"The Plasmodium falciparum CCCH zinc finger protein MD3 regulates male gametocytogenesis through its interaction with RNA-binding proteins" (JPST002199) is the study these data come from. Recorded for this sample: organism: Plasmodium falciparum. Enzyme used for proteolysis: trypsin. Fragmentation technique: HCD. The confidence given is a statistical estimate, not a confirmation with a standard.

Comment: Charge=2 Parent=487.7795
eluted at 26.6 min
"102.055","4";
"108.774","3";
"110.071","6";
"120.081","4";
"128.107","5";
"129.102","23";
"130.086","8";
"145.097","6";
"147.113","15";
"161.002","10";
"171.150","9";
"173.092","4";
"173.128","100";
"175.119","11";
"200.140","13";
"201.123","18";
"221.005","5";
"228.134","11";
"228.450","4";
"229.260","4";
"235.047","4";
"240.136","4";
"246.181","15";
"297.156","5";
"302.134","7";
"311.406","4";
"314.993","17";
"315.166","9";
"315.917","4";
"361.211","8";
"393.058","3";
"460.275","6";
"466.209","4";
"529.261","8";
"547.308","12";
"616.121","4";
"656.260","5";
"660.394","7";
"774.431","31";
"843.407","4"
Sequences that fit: {"TVNLSVDVK": "firm"}
Modifications: none
Monoisotopic mass: 973.5444 Da
Intensity explained: 68%
Cleavages seen: 7 of 8
Residues whose order the peaks leave open: T1-V2
Peak identities: 147.11 y1, 246.18 y2, 361.21 y3, 460.28 y4, 547.31 y5, 660.39 y6, 774.43 y7, 201.12 b2, 315.17 b3, 129.10 y1-H2O, 130.09 y1-NH3, 297.16 b3-H2O, 173.13 a2, 200.14 NL-CO internal, 228.13 NL internal, 302.13 SVD internal